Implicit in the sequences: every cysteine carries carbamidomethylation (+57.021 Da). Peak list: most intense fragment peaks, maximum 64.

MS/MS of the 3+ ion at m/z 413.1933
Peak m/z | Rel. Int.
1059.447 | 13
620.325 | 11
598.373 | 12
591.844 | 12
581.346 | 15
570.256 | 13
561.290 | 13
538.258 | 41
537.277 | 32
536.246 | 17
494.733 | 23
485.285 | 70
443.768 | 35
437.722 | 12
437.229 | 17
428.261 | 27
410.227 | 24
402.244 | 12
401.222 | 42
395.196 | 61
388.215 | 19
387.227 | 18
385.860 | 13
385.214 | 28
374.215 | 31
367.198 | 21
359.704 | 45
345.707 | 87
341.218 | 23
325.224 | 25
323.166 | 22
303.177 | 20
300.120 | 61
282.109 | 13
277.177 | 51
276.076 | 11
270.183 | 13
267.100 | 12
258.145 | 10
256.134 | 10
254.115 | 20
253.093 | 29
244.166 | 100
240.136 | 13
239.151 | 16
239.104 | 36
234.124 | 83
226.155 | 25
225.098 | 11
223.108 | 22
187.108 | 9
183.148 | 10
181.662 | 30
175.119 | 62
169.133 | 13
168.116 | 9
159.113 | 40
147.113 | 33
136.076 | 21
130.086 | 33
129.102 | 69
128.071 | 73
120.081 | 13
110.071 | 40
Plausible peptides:
1. DHTTVM(ox)YAQR [fairly confident, 90%]
Modified residues: oxidation on M6; Mass error: +1.9 ppm; Intensity explained: 14%; Backbone bonds with an ion: 5 of 9; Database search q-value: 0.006; From protein: Chromosomal replication initiator protein DnaA (dnaA, P9WNW3); Residues: 469-478; Taxon: Mycobacterium tuberculosis
Peak annotations:
175.119 → y1
110.071 → Imm-H
537.277 → y4
374.215 → y3
253.093 → b2
136.076 → Imm-Y
303.177 → y2
536.246 → b5-H2O
225.098 → a2

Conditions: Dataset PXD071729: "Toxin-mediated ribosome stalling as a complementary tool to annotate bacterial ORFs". Sample species: Mycobacterium tuberculosis H37Rv. Protein digestion was performed with trypsin. The mass spectrometer used for acquisition was Orbitrap Eclipse.